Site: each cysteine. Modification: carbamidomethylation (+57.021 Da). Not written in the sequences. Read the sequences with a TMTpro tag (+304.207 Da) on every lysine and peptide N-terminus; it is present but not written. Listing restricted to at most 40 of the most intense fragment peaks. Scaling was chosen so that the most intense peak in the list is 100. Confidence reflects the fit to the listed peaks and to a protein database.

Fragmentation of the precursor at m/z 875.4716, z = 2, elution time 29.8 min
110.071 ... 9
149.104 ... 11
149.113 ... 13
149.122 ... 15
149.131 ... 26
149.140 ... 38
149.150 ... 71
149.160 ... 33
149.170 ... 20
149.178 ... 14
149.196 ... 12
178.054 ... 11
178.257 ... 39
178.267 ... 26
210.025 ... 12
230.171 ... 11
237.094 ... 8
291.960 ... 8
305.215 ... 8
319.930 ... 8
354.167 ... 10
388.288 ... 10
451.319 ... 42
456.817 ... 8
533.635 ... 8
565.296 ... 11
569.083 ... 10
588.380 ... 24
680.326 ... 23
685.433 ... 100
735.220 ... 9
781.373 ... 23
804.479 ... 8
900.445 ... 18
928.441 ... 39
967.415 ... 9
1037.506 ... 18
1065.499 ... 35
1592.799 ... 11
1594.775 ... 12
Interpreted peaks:
| m/z | ion |
|---|---|
| 110.071 | imm H |
| 305.215 | tag ion |
| 451.319 | y1 |
| 565.296 | b2 |
| 588.380 | y2 |
| 680.326 | b3 |
| 685.433 | y3 |
| 781.373 | b4 |
| 804.479 | y4-H2O |
| 900.445 | a5 |
| 928.441 | b5 |
| 1037.506 | a6 |
| 1065.499 | b6 |
Leading candidate: EMDTFHPHK (99%)
Modifications: only the fixed ones | Chemical formula: C66[13C]14H122N16[15N]4O21S | Mass error: +6.9 ppm | Explained intensity: 44% | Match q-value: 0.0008 | Organism: Mus musculus | Neutral mass: 1748.929 Da | Residues the ladder does not order: E1-M2

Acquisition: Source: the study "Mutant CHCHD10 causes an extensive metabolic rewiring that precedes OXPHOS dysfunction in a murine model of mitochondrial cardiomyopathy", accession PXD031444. The sample is from Mus musculus. The sample: material: heart. Proteolysis: trypsin. The instrument in this experiment was Orbitrap Fusion Lumos; ions were fragmented by HCD.